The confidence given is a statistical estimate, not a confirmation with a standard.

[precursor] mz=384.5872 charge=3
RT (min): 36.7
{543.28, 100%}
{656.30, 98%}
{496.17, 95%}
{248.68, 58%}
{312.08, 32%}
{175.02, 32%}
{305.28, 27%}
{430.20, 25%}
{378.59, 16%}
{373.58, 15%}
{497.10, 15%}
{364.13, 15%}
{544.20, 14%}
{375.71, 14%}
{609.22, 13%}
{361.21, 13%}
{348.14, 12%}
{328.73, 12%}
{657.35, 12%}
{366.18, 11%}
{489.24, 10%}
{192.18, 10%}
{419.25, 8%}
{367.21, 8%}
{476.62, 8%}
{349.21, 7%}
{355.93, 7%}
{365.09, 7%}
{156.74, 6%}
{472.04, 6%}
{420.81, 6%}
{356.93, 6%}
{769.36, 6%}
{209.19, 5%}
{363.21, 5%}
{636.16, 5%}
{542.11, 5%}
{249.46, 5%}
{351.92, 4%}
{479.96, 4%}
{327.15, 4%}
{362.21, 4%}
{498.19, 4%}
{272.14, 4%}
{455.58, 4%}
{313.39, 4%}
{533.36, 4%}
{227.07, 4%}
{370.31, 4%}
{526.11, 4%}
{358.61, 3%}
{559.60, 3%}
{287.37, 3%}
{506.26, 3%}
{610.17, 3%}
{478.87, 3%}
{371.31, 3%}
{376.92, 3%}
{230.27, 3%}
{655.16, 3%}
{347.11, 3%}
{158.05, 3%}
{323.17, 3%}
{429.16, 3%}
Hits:
#1 [+229.1629]-TVLIIAHR, probable
Modifications: a TMT 6/10/11-plex tag on the N-terminus; Theoretical neutral mass: 1150.7389 Da; Error: +0.7 ppm; Matched intensity: 71%; Bond coverage: 6 of 7; Precursor neutral mass: 1150.740 Da; Residues whose order the peaks leave open: T1-V2
Marked peaks: b3 = 543.28 | b4 = 656.30 | y4 = 496.17 | y4 2+ = 248.68 | y2 = 312.08 | y1 = 175.02 | y5 2+ = 305.28 | b2 = 430.20 | precursor-H2O 3+ = 378.59 | y4 M+1 = 497.10 | b3 M+1 = 544.20 | y5 = 609.22 | b4 2+ = 328.73 | b4 M+1 = 657.35 | y3-NH3 = 366.18 | b7 2+ = 489.24 | y3 2+ = 192.18 | b5 = 769.36 | y5 M+1 = 610.17 | y1-NH3 = 158.05

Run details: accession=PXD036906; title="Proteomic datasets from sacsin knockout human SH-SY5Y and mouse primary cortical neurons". Biological source: Mus musculus. The protease here was trypsin. Tandem mass spectra were obtained by CID. Fragment tolerance: 0.5 m/z.